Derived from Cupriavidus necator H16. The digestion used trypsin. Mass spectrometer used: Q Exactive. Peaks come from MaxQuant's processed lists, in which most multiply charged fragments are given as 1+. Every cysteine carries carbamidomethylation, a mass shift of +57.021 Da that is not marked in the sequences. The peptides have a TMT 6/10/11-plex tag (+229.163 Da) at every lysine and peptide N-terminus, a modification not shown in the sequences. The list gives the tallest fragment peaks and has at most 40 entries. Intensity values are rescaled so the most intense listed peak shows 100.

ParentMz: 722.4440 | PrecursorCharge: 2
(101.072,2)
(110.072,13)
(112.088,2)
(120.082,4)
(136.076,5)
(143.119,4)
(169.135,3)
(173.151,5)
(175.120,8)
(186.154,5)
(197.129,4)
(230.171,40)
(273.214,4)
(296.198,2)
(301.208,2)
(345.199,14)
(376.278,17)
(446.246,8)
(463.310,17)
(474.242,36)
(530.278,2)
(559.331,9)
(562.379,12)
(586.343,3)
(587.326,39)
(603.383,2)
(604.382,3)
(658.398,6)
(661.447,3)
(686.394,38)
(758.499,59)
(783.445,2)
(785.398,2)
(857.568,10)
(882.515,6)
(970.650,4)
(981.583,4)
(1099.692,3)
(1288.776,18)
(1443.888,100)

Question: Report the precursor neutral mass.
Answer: A neutral mass of 1442.873 Da follows from (m/z − 1.00728) × 2.

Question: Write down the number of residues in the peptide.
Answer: Peptide length = 9 residues.

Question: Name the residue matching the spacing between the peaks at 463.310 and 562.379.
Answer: Observed 99.069, residue mass 99.068, matched to valine (V).

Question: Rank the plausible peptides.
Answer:
- DQ(deam)IVPVVSK, probability 0.99

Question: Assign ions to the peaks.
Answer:
p	1443.888
y5	758.499
cleaved tag	230.171
b3	587.326
b4	686.394
b2	474.242
y1	376.278
y2	463.310
b1	345.199
y3	562.379
y6	857.568
a3	559.331
a2	446.246
a4	658.398
b6	882.515
VP internal	197.129
y7	970.650
b7	981.583
VP-CO internal	169.135
y8	1099.692
y4	661.447
b5	783.445
VPV internal	296.198

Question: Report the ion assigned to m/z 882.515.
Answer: The annotation at m/z 882.515 is b6, which stands for the first 6 residues (DQIVPV), charge 1+.